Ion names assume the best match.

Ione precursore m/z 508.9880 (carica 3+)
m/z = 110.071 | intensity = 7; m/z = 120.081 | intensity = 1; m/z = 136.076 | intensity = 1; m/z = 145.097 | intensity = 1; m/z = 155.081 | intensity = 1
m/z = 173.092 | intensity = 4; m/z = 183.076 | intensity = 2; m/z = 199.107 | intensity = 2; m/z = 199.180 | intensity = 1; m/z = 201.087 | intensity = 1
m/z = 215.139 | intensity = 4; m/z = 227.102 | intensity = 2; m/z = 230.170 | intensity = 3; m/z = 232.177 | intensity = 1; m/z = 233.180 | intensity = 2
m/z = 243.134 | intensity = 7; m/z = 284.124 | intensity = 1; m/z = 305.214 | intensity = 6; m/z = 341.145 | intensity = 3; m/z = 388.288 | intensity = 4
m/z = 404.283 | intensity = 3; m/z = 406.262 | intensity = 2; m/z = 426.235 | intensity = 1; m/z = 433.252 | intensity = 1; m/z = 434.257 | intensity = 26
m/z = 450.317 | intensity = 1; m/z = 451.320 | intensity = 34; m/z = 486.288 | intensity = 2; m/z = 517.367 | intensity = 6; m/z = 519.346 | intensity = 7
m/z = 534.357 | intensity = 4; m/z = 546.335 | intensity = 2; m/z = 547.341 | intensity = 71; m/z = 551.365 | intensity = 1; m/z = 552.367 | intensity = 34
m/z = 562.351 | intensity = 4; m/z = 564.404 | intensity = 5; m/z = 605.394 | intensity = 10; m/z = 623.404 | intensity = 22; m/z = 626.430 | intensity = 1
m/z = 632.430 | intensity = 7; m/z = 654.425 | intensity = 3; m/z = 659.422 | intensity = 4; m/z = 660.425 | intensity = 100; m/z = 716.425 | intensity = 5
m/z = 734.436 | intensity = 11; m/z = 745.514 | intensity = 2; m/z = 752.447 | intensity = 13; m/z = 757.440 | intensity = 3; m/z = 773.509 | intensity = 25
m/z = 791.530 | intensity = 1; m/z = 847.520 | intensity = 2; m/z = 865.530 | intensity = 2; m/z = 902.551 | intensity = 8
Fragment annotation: 660.425 (b3); 547.341 (b2); 451.320 (y1); 552.367 (y2); 434.257 (b1); 773.509 (b4); 623.404 (y3); 752.447 (y4); 734.436 (y4-H2O); 605.394 (y3-H2O); 902.551 (b5); 519.346 (a2); 243.134 (IE internal); 632.430 (a3); 305.214 (cleaved tag); 215.139 (IE-CO internal); 173.092 (AT internal); 534.357 (y2-H2O); 865.530 (y5); 847.520 (y5-H2O); 745.514 (a4); 183.076 (EA-H2O internal); 406.262 (a1); 155.081 (AT-H2O internal); 145.097 (AT-CO internal); 201.087 (EA internal)
Candidates:
#1 [TMTpro]-EIIIEATK[TMTpro], probability 99%
Formula: C57[13C]14H123N11[15N]4O20
Mass error: +0.1 ppm
Matched intensity: 84%
Bond coverage: 7 of 7
Source protein: Exocyst complex component 8 (Exoc8, O54924)
Observed mass: 1523.942 Da
Residues whose order the peaks leave open: none

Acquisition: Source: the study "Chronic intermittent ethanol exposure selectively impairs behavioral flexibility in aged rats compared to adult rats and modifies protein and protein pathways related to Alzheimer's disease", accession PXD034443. Sample origin: Rattus norvegicus. Sample details: material: hippocampus; time: aged (70 weeks old at start); tmt mix: ethanol gavage and water gavage rats; fraction: 2. The proteins had been digested by trypsin. The spectra were recorded on Q Exactive HF.